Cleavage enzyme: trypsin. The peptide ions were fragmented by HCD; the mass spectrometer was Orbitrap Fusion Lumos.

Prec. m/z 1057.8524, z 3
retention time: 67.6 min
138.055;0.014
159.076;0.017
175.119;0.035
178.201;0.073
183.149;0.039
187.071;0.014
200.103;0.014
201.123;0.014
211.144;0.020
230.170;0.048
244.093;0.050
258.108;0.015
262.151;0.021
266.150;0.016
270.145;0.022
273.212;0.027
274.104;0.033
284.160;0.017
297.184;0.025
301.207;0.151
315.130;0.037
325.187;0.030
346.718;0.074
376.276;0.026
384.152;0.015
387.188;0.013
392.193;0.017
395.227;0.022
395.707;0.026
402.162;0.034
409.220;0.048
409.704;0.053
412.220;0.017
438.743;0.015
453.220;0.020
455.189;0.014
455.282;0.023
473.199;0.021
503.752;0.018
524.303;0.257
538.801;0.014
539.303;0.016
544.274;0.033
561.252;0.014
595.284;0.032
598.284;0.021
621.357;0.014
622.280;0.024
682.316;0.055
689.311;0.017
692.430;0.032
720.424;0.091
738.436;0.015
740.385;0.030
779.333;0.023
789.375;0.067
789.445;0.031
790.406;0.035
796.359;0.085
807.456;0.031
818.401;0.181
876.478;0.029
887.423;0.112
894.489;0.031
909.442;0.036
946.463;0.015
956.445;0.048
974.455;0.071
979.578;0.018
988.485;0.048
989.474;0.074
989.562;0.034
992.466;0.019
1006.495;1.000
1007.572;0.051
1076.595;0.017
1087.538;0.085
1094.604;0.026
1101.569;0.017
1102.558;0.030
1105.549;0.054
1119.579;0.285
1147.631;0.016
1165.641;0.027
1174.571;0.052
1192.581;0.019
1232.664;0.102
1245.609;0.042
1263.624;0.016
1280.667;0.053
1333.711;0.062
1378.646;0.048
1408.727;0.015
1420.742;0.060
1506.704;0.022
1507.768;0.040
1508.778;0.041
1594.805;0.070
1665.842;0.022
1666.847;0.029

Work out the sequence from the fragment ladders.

From precursor m/z 1057.8524 and charge 3+, the neutral mass comes to 3170.535 Da.

y series (read from the C-terminus; start 19.018, water plus a proton):
y1 175.119: +156.101 = R
y2 262.151: +87.032 = S
y3 409.220: +147.069 = F
y? 595.284: +186.064 = possibly W, or A + D, or E + G (order not shown)
y? 682.316: +87.032 = S
y? 796.359: +114.043 = N
y? 909.442: +113.083 = L/I
y? 1006.495: +97.053 = P
y? 1119.579: +113.084 = L/I
y? 1232.664: +113.085 = L/I
y? 1333.711: +101.047 = T
y? 1420.742: +87.031 = S
y? 1507.768: +87.026 = S
y? 1594.805: +87.037 = S
y? 1665.842: +71.037 = A
End of the y ladder to MH+: 1505.70 = an open gap

b ions, from the N-terminus, starting at a proton (1.007):
b1 301.207: +300.200 = A with the terminal +229.16
b3 455.282: +154.075 = possibly G + P (order not shown)
b4 622.280: +166.998 = S(+79.97)
b6 818.401: +196.121 = possibly P + V (order not shown)
b8 992.466: +174.065 = possibly S + S
b9 1105.549: +113.083 = L/I
b10 1192.581: +87.032 = S
b11 1263.624: +71.043 = A
b12 1378.646: +115.022 = D
b13 1506.704: +128.058 = Q

Combined: [+229.1629]-A(154.075 Da)S[+79.9663](196.121 Da)(174.065 Da)LSADQASSSTLLPLNS(186.064 Da)FSR. These steps give only the mass of each gap. L = Leu or Ile.

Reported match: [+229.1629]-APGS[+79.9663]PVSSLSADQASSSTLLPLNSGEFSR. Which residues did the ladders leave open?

Gap 154.075 -> PG (154.074)
Gap 196.121 -> PV (196.121)
Gap 174.065 -> SS (174.064)
Gap 186.064 -> GE (186.064)
Its calculated mass is 3170.534 Da, and the precursor gives 3170.535.

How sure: 99%
Marked peaks: y1 175.119, y2 262.151, y3 409.220, y5 595.284, y6 682.316, y7 796.359, y8 909.442, y9 1006.495, y9(2+) 503.752, y10 1119.579, y11 1232.664, y12 1333.711, y13 1420.742, y14 1507.768, y15 1594.805, y16 1665.842, b1 301.207, b3 455.282, b4 622.280, b6 818.401, b8 992.466, b9 1105.549, b10 1192.581, b11 1263.624, b12 1378.646, b13 1506.704, y3-NH3 392.193, y7-NH3 779.333, y9-H2O 988.485, y9-NH3 989.474, y10-H2O 1101.569, y10-NH3 1102.558, y18-NH3(2+) 946.463, b4-H3PO4 524.303, b5-H3PO4 621.357, b6-H3PO4 720.424, b7-H3PO4 807.456, b7-H2O 887.423, b8-H3PO4 894.489, b8-H2O 974.455, b9-H3PO4 1007.572, b9-H2O 1087.538, b10-H3PO4 1094.604, b10-H2O 1174.571, b11-H3PO4 1165.641, b11-H2O 1245.609, b12-H3PO4 1280.667, b13-H3PO4 1408.727, a1 273.212, a6 790.406, int. SA 159.076, int. LP-CO 183.149, int. AD 187.071, int. QA 200.103, int. SL 201.123, int. LP 211.144, int. DQ 244.093, int. PVS-H2O 266.150, int. SAD 274.104, int. PVS 284.160, int. ADQ 315.130, int. PLN 325.187, int. LSAD 387.188, int. SADQ 402.162, int. PLNS 412.220, int. PLNSGE 598.284, cleaved tag 230.170, y14 13C 1508.778, y16 13C 1666.847